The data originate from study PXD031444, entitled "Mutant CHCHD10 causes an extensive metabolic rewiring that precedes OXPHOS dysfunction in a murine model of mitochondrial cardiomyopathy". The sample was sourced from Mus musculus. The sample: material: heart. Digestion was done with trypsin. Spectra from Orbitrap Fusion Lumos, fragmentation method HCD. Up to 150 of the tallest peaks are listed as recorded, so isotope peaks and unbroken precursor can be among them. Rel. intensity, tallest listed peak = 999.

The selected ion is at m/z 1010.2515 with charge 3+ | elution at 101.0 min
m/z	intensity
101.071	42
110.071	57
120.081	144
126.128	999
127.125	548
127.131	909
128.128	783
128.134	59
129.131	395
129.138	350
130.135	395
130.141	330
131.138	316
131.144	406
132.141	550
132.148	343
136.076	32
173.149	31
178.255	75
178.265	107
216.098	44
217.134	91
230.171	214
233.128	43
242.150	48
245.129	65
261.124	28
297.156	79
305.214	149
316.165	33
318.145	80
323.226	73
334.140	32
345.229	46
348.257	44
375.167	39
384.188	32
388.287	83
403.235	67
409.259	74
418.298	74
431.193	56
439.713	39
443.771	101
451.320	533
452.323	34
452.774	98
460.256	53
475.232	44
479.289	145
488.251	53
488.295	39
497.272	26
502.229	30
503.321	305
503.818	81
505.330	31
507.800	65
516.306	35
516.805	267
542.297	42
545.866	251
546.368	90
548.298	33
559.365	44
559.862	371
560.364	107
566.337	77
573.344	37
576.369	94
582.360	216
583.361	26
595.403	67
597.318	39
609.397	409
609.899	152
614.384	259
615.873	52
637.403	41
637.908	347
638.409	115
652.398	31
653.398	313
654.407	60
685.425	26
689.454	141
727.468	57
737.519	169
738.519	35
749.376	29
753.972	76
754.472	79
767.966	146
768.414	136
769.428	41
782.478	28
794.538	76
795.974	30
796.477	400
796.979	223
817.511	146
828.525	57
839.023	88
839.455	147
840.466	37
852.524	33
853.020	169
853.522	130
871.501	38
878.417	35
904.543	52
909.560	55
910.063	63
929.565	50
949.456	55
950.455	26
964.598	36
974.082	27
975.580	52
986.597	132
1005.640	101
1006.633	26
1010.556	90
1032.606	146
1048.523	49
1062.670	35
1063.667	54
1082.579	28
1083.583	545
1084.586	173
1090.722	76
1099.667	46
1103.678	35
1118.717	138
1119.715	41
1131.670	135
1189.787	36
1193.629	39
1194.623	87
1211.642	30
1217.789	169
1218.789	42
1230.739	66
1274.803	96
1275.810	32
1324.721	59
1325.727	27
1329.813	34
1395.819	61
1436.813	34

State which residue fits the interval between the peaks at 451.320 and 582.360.
Gap of 131.040 observed, consistent with residue mass 131.040 for methionine (M).

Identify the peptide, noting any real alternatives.
(tmtpro)-K(tmtpro)GPNIVGPYGILQPFADAMK(tmtpro)
Assignment confidence: very high, 99%

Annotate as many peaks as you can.
* 101.071 = Q immonium
* 120.081 = F immonium
* 126.128 = reporter ion
* 127.125 = reporter ion
* 127.131 = reporter ion
* 128.128 = reporter ion
* 128.134 = reporter ion
* 129.131 = reporter ion
* 129.138 = reporter ion
* 130.135 = reporter ion
* 130.141 = reporter ion
* 131.138 = reporter ion
* 131.144 = reporter ion
* 132.141 = reporter ion
* 132.148 = reporter ion
* 136.076 = Y immonium
* 217.134 = internal PF-CO
* 233.128 = internal PY-CO
* 242.150 = internal LQ
* 245.129 = internal PF
* 261.124 = internal PY
* 305.214 = intact tag
* 316.165 = internal PFA
* 318.145 = internal GPY
* 334.140 = internal FAD
* 375.167 = internal GPYG
* 431.193 = internal PFAD
* 451.320 = y1
* 452.323 = y1 M+1
* 502.229 = internal PFADA
* 503.321 = b4++
* 503.818 = b4++ M+1
* 542.297 = y7++
* 559.862 = b5++
* 560.364 = b5++ M+1
* 582.360 = y2
* 583.361 = y2 M+1
* 597.318 = y8-H2O++
* 609.397 = b6++
* 609.899 = b6++ M+1
* 637.908 = b7++
* 638.409 = b7++ M+1
* 653.398 = y3
* 654.407 = y3 M+1
* 737.519 = b1
* 738.519 = b1 M+1
* 767.966 = b9++
* 794.538 = b2
* 796.477 = b10++
* 796.979 = b10++ M+1
* 839.455 = y5
* 840.466 = y5 M+1
* 853.020 = b11++
* 853.522 = b11++ M+1
* 909.560 = b12++
* 910.063 = b12++ M+1
* 1005.640 = b4
* 1083.583 = y7
* 1084.586 = y7 M+1
* 1090.722 = a5
* 1118.717 = b5
* 1119.715 = b5 M+1
* 1189.787 = a6
* 1193.629 = y8-H2O
* 1194.623 = y8-NH3
* 1211.642 = y8
* 1217.789 = b6
* 1218.789 = b6 M+1
* 1274.803 = b7
* 1275.810 = b7 M+1
* 1324.721 = y9
* 1325.727 = y9 M+1

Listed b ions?
b1, b2, b4, b5, b6, b7, b9, b10, b11 and b12.

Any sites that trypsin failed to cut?
1, namely after K1.

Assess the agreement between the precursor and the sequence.
The calculated m/z equals 1010.2540; accordingly, the error equals -2.5 ppm.

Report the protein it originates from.
NADH-ubiquinone oxidoreductase chain 1 (Mtnd1, P03888), residues 35 to 54 (other genes whose proteins hold it: 2).